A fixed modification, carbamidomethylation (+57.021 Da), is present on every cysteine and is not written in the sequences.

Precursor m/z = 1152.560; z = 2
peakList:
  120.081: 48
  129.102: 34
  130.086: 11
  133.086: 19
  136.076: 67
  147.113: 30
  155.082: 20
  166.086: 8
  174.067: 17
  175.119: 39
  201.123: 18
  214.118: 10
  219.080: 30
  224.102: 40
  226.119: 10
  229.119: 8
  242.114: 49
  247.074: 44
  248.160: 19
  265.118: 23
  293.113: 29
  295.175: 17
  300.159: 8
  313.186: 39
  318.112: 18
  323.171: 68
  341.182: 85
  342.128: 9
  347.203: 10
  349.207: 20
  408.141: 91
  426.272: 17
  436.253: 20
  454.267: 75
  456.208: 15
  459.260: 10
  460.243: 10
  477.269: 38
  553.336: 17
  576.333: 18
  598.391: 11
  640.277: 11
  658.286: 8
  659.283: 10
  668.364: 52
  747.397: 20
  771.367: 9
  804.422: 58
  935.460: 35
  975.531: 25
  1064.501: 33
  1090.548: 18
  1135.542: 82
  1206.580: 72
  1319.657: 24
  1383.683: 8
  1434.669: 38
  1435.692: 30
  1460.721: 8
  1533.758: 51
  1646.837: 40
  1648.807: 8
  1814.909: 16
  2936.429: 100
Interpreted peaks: 147.113 y1+, 248.160 y2+, 349.207 y3+, 477.269 y4+, 576.333 y5+, 747.397 y7+, 804.422 y8+, 935.460 y9+, 1064.501 y10+, 1135.542 y11+, 1206.580 y12+, 1319.657 y13+, 1533.758 y15+, 1646.837 y16+, 247.074 b2+, 318.112 b3+, 658.286 b7+, 771.367 b8+, 129.102 y1-H2O+, 130.086 y1-NH3+, 459.260 y4-H2O+, 460.243 y4-NH3+, 640.277 b7-H2O+, 219.080 a2+, 224.102 int. PGS-H2O, 226.119 int. APG, 242.114 int. PGS, 341.182 int. PGSV, 454.267 int. PGSVI, 553.336 int. PGSVIV
Match: DMAPGSVIVDLAAEMGGNVQTTK
Match probability: 0.99
PTMs: none
Formula: C96H162N26O35S2
Monoisotopic mass: 2303.1137 Da
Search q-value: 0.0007

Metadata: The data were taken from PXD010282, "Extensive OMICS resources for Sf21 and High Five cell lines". The study covers Spodoptera frugiperda and Trichoplusia ni. The sample: strain: Sf21; material: cells; extract: tryptic peptides, high pH reversed-phase prefractionated; method: MaxQuant Andromeda peak list, HCD FTMS. Proteins were cut into peptides with trypsin. Fragments with a clear isotope pattern were recalculated as singly charged ions.